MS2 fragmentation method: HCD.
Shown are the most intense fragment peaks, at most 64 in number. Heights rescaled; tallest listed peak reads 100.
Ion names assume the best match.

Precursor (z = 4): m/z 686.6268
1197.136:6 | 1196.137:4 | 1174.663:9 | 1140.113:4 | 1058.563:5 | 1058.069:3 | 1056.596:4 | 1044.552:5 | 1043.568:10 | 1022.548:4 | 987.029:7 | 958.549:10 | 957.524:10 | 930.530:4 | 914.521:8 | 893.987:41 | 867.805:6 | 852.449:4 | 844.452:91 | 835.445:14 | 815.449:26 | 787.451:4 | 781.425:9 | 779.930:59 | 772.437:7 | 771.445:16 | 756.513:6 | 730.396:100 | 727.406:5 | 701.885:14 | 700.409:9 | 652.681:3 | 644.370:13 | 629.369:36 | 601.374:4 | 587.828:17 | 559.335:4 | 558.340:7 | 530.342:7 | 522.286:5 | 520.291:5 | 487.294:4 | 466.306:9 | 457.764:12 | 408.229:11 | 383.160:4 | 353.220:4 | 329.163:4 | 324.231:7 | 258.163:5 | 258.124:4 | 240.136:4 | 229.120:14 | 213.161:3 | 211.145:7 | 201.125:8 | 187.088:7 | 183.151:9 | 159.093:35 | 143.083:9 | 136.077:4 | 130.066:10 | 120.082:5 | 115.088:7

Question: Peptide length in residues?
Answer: 25 residues in total.

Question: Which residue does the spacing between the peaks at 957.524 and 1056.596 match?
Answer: The residue matching the gap of 99.072 is valine (V), residue mass 99.068.

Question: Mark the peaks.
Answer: 530.34 is y4; 756.51 is y6; 587.83 is y10^2; 644.37 is y11^2; 701.89 is y12^2; 730.40 is y13^2; 779.93 is y14^2; 520.29 is y14^3; 844.45 is y15^2; 893.99 is y16^2; 987.03 is y17^2; 1022.55 is y18^2; 1058.07 is y19^2; 1196.14 is y21^2; 867.81 is y23^3; 143.08 is b2; 240.14 is b3; 353.22 is b4; 466.31 is b5; 629.37 is b6; 700.41 is b7; 771.45 is b8; 957.52 is b9; 1056.60 is b10; 115.09 is a2; 601.37 is a6; 183.15 is int. PI-CO; 201.13 is int. IS; 211.15 is int. PI; 229.12 is int. VE; 258.12 is int. AW; 324.23 is int. PIL; 329.16 is int. AAW; 487.29 is int. PILY; 136.08 is immonium Y; 159.09 is immonium W; 1058.56 is y19^2 iso1

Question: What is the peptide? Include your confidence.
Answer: AAPILYAAWVEVGDISESDLLNLRK, 99%

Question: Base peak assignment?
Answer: The signal at m/z 730.396 corresponds to y13^2, namely the last 13 residues (GDISESDLLNLRK), charge 2+.

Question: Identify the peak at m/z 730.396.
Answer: You are looking at y13^2 at m/z 730.396, which corresponds to the last 13 residues (GDISESDLLNLRK), charge 2+.